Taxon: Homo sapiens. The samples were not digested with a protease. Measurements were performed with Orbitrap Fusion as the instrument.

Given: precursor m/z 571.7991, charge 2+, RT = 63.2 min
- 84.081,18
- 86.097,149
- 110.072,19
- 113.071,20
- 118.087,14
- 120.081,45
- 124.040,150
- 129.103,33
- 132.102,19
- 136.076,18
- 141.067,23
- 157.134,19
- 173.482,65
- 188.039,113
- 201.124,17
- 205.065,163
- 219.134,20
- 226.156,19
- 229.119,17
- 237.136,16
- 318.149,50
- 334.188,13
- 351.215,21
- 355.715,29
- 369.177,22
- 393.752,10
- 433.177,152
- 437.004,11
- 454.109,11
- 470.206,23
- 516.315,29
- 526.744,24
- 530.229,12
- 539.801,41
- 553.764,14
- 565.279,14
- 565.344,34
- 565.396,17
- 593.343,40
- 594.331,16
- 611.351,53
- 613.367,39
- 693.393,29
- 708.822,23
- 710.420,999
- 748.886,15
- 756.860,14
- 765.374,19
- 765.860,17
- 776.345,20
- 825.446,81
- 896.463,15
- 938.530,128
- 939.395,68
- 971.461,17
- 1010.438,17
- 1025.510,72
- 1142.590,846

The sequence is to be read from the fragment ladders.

With a charge of 2+, the precursor at m/z 571.7991 amounts to 1141.584 Da as a neutral molecule.

y ions, from the C-terminus, starting at water plus a proton (19.018):
y1 118.087: +99.069 = V
y ion 516.315: +398.228 = an unread stretch
y ion 613.367: +97.052 = P
y ion 710.420: +97.053 = P
y ion 825.446: +115.026 = D
y ion 938.530: +113.084 = L/I
Beyond the last y ion, up to the whole peptide (MH+): 204.06 = a gap that may be C + T, or G + M(+15.99) (this step gives no order)

Reading from the N-terminal end, the b series starts at a proton (1.007):
b2 205.065: +204.058 = a gap that may be C + T, or G + M(+15.99) (this step gives no order)
b3 318.149: +113.084 = L/I
b4 433.177: +115.028 = D
b5 530.229: +97.052 = P
b ion 896.463: +366.234 = an unread stretch
b ion 1025.510: +129.047 = E
Difference between MH+ less water and the last b ion: 99.07 = V

Between the cleavages of b 896.463 and y 516.315, by the precursor mass: 269.18 = a gap that may be L/I + R (this step gives no order)

So far the sequence reads (204.058 Da)LDPP(269.18 Da)EV, with masses in place of the unread parts. Any L could be I.

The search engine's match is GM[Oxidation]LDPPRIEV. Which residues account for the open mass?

- GM[Oxidation]: calculated 204.057, observed 204.058
- RI: calculated 269.185, observed 269.18
Peptide mass: 1141.580 Da (calculated).

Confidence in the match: 0.99
Explained peaks:
  86.10 immonium L/I
  118.09 y1
  141.07 b2-CH4SO
  205.07 b2
  229.12 y2-H2O
  318.15 b3
  351.22 int PPR
  355.72 y6^2+
  369.18 b4-CH4SO
  433.18 b4
  516.32 y4
  530.23 b5
  539.80 precursor-CH4SO^2+
  593.34 int PPRIE
  613.37 y5
  693.39 y6-NH3
  710.42 y6
  765.37 b7-H2O
  825.45 y7
  896.46 b8
  938.53 y8
  1025.51 b9
  1142.59 precursor